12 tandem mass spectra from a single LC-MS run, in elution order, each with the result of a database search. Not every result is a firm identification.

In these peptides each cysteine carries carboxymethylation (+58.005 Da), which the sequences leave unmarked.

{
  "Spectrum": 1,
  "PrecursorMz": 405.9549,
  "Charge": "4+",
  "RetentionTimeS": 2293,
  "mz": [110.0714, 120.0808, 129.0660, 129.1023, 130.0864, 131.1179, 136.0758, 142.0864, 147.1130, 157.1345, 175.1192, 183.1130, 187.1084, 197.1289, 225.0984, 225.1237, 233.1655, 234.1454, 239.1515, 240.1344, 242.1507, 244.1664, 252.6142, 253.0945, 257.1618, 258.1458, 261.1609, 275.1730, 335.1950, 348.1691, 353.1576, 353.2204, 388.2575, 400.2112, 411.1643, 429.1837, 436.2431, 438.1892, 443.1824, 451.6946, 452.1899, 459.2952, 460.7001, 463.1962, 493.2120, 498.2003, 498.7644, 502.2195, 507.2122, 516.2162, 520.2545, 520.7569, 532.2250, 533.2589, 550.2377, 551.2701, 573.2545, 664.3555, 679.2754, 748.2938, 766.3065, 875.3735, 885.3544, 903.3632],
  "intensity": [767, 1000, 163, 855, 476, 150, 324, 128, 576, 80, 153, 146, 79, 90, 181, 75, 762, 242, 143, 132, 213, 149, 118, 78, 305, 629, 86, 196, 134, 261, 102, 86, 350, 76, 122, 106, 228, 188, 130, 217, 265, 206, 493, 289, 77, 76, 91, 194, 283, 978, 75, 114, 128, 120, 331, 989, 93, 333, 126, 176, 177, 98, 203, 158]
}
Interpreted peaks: y1 +K at 147.11, y2 +Q at 275.17, y3 +L at 388.26, y4 +A at 459.30, y1-18 at 129.10, y1-17 at 130.09, y2-18 at 257.16, y2-17 at 258.15, b3-18 at 348.17, b4-18 at 463.20, b6-18 at 679.28, b7-18 at 766.31, b8-18 at 903.36, b8-18^2+ at 452.19, b9-18^2+ at 516.22, b10-17^2+ at 573.25, int(SHQ) at 353.16, H immonium at 110.07
Peptide: EVHDSESHQLALQK
ID confidence: 90%
PTMs: none | Precursor error: +0.1 ppm | Backbone bonds with an ion: 4 of 13 | Source protein: Serine/threonine-protein kinase MRCK beta (CDC42BPB, Q9Y5S2) | Residues: 718-731 | Protein's organism: Homo sapiens | Measured neutral mass: 1619.790 Da
Likely interfering peptide: FIDTTSK/2 at m/z 406.21, with y2 at 234.15, b2 at 261.16, y3 at 335.20, y4 at 436.24, y5 at 551.27, y6 at 664.36

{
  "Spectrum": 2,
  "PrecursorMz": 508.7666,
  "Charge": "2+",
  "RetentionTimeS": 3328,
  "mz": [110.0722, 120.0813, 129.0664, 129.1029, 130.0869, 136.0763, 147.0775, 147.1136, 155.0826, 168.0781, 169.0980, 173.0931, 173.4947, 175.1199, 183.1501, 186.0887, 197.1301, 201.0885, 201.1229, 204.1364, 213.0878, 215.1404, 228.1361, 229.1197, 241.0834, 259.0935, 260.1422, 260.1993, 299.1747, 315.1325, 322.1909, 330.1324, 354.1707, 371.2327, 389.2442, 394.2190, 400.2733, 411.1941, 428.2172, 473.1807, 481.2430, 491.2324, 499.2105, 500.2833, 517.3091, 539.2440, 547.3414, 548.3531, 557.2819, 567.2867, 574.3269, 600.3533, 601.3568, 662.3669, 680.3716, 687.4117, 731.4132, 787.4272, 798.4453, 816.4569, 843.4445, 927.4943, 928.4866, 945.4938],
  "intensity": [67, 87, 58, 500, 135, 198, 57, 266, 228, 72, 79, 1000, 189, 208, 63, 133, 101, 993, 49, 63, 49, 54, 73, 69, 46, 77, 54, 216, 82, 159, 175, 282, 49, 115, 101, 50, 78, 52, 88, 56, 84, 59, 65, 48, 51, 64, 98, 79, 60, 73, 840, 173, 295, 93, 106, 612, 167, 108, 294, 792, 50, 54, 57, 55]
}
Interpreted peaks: y1 +K at 147.11, y2 +L at 260.20, y3 +E at 389.24, y4 +Q at 517.31, y5 +G at 574.33, y6 +L at 687.41, y7 +E at 816.46, y8 +E at 945.49, b2 +AE at 201.09, b3 +E at 330.13, y1-18 at 129.10, y1-17 at 130.09, y3-18 at 371.23, y4-17 at 500.28, y7-18 at 798.45, y8-18 at 927.49, y8-17 at 928.49, a2 at 173.09, int(GQ) at 186.09, int(EE-18) at 241.08, int(EE) at 259.09, int(LGQ) at 299.17, int(GQE) at 315.13, int(ELGQ) at 428.22
Peptide: AEELGQELK
ID confidence: 99%
PTMs: none | Precursor error: +0.1 ppm | Backbone bonds with an ion: 8 of 8 | Source protein: Nuclear mitotic apparatus protein 1 (NUMA1, Q14980) | Residues: 1322-1330 | Protein's organism: Homo sapiens | Measured neutral mass: 1015.519 Da

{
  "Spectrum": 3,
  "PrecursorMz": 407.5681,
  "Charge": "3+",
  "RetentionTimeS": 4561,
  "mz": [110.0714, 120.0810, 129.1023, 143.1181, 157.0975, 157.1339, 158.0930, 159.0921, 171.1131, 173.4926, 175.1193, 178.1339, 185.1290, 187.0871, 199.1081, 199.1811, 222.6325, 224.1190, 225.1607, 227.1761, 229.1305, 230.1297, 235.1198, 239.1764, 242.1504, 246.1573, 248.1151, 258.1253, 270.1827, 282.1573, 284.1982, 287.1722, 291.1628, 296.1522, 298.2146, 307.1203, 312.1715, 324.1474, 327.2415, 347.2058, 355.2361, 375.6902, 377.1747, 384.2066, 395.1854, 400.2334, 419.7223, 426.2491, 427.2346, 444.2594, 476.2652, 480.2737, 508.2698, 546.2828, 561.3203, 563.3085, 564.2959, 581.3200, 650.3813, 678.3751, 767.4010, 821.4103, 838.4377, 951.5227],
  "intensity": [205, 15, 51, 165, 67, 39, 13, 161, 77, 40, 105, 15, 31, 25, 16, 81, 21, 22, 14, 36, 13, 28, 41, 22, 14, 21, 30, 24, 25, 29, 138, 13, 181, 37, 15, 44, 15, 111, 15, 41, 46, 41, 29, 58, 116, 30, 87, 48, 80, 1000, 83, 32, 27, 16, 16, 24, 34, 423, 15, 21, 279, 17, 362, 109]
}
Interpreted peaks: y1 +R at 175.12, y2 +A at 246.16, y3 +T at 347.21, y4 +P at 444.26, y4^2+ at 222.63, y5 +H at 581.32, y5^2+ at 291.16, y6 +W at 767.40, y6^2+ at 384.21, y7 +A at 838.44, y7^2+ at 419.72, y8 +I at 951.52, y8^2+ at 476.27, y10^2+ +GI at 561.32, b2 +VG at 157.10, b3 +I at 270.18, y1-17 at 158.09, y2-17 at 229.13, y4-18 at 426.25, y4-17 at 427.23, y5-18 at 563.31, y5-17 at 564.30, y5-18^2+ at 282.16, y6-17^2+ at 375.69, y7-17 at 821.41, a2 at 129.10, int(GI-28) at 143.12, int(IA-28) at 157.13, int(GI) at 171.11, int(IA) at 185.13, int(PT) at 199.11, int(II-28) at 199.18, int(II) at 227.18, int(AW-28) at 230.13, int(HP) at 235.12, int(AW) at 258.13, int(GII) at 284.20, int(WH-28) at 296.15, int(IIA) at 298.21, int(WH) at 324.15, int(GIIA) at 355.24, int(AWH) at 395.19, int(IAWH) at 508.27, H immonium at 110.07, W immonium at 159.09
Peptide: VGIIAWHPTAR
ID confidence: 99%
PTMs: none | Precursor error: -0.1 ppm | Backbone bonds with an ion: 10 of 10 | Source protein: Coronin-1B (CORO1B, Q9BR76) | Residues: 135-145 | Protein's organism: Homo sapiens | Measured neutral mass: 1219.682 Da

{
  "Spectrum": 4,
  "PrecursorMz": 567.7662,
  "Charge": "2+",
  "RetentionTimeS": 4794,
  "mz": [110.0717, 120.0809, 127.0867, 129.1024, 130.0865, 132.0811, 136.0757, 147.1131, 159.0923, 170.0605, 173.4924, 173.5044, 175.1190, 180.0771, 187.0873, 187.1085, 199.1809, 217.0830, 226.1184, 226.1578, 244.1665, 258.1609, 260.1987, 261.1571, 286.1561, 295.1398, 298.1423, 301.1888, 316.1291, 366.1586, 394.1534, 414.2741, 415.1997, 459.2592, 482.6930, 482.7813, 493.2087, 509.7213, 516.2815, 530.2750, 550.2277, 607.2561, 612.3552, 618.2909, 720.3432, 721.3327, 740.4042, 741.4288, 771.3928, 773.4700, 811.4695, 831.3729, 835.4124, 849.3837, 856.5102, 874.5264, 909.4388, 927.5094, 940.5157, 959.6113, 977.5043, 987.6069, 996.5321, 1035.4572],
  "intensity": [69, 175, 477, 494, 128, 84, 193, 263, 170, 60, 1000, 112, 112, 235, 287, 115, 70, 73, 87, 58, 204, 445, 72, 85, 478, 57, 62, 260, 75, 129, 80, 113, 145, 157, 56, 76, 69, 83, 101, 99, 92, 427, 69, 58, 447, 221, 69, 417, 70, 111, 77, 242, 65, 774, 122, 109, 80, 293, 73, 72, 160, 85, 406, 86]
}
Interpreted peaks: y1 +K at 147.11, y2 +N at 261.16, y4 +CA at 493.21, y5 +G at 550.23, y6 +G at 607.26, y7 +L at 720.34, y8 +E at 849.38, y9 +W at 1035.46, b2 +VW at 286.16, b3 +E at 415.20, y1-18 at 129.10, y1-17 at 130.09, y8-18 at 831.37, y9-17^2+ at 509.72, a2 at 258.16, W immonium at 159.09
Peptide: VWELGGCANK
ID confidence: 99%
PTMs: only the fixed ones | Precursor error: +0.3 ppm | Backbone bonds with an ion: 8 of 9 | Source protein: Signal recognition particle receptor subunit alpha (SRPRA, P08240) | Residues: 247-256 | Protein's organism: Homo sapiens | Measured neutral mass: 1133.518 Da

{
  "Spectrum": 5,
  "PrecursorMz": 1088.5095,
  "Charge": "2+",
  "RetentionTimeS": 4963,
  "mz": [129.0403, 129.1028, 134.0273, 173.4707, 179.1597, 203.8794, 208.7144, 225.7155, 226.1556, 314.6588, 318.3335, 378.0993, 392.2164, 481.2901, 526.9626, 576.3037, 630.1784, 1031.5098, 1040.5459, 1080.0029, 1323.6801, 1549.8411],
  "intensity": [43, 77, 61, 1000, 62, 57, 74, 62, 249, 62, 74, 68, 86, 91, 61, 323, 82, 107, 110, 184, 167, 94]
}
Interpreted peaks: y4 at 392.22, y6 +PS at 576.30, y13 at 1323.68, b3 +DTC at 378.10, y1-18 at 129.10, parent-17^2+ at 1080.00
Peptide: DTCYSPKPSVYLSTPSSASK
ID confidence: 90%
PTMs: only the fixed ones | Precursor error: +0.1 ppm | Backbone bonds with an ion: 4 of 19 | Source protein: CD2-associated protein (CD2AP, Q9Y5K6) | Residues: 538-557 | Protein's organism: Homo sapiens | Measured neutral mass: 2175.004 Da

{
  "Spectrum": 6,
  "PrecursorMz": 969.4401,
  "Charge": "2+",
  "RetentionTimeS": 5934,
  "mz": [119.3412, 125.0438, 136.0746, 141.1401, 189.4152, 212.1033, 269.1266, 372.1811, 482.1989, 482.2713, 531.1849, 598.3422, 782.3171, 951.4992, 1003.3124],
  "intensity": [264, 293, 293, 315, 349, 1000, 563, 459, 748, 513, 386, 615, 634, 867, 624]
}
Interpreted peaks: y6 at 782.32, b2 +NP at 212.10, b3 +G at 269.13, Y immonium at 136.07
Peptide: NPGYPQSEGLLGECM[Oxidation]IR
ID confidence: 60%
Measured neutral mass: 1936.866 Da

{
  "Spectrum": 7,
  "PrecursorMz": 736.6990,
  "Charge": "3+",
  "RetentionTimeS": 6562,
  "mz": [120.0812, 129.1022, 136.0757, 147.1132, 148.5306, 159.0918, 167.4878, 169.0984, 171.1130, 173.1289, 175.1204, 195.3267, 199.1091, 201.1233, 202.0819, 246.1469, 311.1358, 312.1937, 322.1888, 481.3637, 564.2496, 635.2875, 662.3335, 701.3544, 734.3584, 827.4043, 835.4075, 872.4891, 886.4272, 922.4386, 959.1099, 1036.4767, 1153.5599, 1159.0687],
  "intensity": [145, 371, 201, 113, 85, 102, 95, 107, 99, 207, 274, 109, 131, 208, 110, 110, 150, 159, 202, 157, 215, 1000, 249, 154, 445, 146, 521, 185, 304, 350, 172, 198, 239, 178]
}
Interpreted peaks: y1 +R at 175.12, y4 +CID at 564.25, y5 +A at 635.29, y6 +V at 734.36, y7 +T at 835.41, y8 +S at 922.44, y9 +N at 1036.48, b2 +TP at 199.11, b3 +L at 312.19, a2 at 171.11, int(LS-28) at 173.13, int(LS) at 201.12, int(SN) at 202.08
Peptide: TPLLSSLSATSNNSTVACIDR
ID confidence: 90%
PTMs: only the fixed ones | Precursor error: +0.5 ppm | Backbone bonds with an ion: 9 of 20 | Source protein: Epidermal growth factor receptor (EGFR, P00533) | Residues: 1032-1052 | Protein's organism: Homo sapiens | Measured neutral mass: 2207.075 Da

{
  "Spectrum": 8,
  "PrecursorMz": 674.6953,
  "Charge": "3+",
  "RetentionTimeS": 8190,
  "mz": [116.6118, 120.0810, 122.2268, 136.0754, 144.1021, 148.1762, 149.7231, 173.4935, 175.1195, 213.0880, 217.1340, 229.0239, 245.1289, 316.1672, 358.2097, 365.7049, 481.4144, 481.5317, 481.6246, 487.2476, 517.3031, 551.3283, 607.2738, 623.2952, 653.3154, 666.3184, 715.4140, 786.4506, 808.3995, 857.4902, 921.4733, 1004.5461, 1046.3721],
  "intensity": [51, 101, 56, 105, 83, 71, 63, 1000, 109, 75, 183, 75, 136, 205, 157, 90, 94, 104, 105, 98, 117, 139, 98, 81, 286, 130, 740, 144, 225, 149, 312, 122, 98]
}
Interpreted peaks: y1 +R at 175.12, y5 at 517.30, y7 +PT at 715.41, y7^2+ at 358.21, y8 +A at 786.45, y9 +A at 857.49, y10 +F at 1004.55, b7 at 808.40, b8 +I at 921.47, y2-17 at 245.13, y3-17 at 316.17, F immonium at 120.08, Y immonium at 136.08
Peptide: LPVDYYGIPFAAPTALASR
ID confidence: 90%
PTMs: none | Precursor error: +0.9 ppm | Backbone bonds with an ion: 8 of 18 | Source protein: Ubiquitin-associated protein 2 (UBAP2, Q5T6F2) | Residues: 835-853 | Protein's organism: Homo sapiens | Measured neutral mass: 2021.064 Da

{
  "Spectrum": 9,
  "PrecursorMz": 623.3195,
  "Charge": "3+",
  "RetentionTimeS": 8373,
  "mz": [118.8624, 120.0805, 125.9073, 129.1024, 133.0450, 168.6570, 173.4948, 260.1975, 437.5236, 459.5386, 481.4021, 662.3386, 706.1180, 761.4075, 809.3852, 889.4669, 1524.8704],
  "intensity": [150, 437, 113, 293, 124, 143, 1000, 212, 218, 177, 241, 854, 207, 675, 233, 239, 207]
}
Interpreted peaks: y2 +LK at 260.20, y6 at 662.34, y7 +V at 761.41, y8 +Q at 889.47, b8 at 809.39, y1-18 at 129.10, F immonium at 120.08
Peptide: AGVSFFEAAVQVGTEDLK
ID confidence: 90%
PTMs: none | Precursor error: +0.2 ppm | Backbone bonds with an ion: 5 of 17 | Source protein: G-protein-signaling modulator 2 (GPSM2, P81274) | Residues: 42-59 | Protein's organism: Homo sapiens | Measured neutral mass: 1866.937 Da

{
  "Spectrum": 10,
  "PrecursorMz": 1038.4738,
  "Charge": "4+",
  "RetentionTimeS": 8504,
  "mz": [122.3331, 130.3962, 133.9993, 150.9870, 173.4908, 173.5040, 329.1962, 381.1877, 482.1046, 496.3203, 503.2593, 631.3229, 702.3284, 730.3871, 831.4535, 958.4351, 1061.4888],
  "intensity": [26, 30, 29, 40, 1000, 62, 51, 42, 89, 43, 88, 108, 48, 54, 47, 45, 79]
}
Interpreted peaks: y3 +GPR at 329.20, y5 +SS at 503.26, y6 +Q at 631.32, y7 +V at 730.39, y10 +DDT at 1061.49
Peptide: LDGKLDQEGDDVQTAAEEVLADGDTLDFEDDTVQSSGPR
ID confidence: 60%
Measured neutral mass: 4149.866 Da

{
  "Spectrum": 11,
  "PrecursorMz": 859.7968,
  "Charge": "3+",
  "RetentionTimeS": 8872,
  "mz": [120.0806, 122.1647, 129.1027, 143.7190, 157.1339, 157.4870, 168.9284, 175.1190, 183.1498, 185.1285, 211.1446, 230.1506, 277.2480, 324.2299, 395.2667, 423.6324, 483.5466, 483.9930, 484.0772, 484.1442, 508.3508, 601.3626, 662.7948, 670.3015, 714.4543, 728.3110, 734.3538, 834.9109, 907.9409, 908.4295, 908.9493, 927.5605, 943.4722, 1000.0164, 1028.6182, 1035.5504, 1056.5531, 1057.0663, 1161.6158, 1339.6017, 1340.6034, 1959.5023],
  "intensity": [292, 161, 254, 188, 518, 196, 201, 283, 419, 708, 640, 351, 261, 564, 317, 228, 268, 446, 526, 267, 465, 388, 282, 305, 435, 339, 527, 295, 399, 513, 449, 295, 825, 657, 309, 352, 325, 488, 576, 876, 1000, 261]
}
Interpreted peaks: y1 +R at 175.12, y6 at 728.31, y12 at 1339.60, y12^2+ at 670.30, y13^2+ +K at 734.35, y16^2+ +FVT at 907.94, y17^2+ +A at 943.47, y18^2+ +L at 1000.02, y19^2+ +L at 1056.55, y21^2+ +PL at 1161.62, b2 +AL at 185.13, a2 at 157.13, int(PLL) at 324.23, int(LAPL) at 395.27, int(PLLLA) at 508.35, F immonium at 120.08, y12 13C at 1340.60
Peptide: ALAPLLLAFVTKPNSALESCSFAR
ID confidence: 90%
PTMs: only the fixed ones | Precursor error: +0.5 ppm | Backbone bonds with an ion: 10 of 23 | Source protein: Ran GTPase-activating protein 1 (RANGAP1, P46060) | Residues: 554-577 | Protein's organism: Homo sapiens | Measured neutral mass: 2576.369 Da

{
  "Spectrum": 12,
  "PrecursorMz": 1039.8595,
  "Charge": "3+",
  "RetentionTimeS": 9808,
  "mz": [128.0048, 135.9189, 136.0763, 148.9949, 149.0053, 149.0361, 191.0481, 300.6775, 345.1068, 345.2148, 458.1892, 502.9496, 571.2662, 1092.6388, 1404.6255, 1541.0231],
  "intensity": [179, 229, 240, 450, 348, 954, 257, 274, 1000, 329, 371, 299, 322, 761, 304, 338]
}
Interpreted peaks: y3 +TPK at 345.21, y10 at 1092.64, b3 +DND at 345.11, b4 +L at 458.19, b5 +L at 571.27, Y immonium at 136.08
Peptide: DNDLLVTELYHDPSNDAITALSVYLTPK
ID confidence: 60%
Measured neutral mass: 3116.557 Da

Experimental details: The biological material was derived from Homo sapiens. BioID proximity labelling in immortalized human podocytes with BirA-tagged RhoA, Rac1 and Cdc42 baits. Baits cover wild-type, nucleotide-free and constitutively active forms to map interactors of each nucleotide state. Sample conditions: material: immortalized podocytes, streptavidin pulldown; treatment: BioID bait Cdc42; genotype: wild type. Protein cleavage by trypsin. Tandem mass spectra were obtained on Orbitrap Fusion.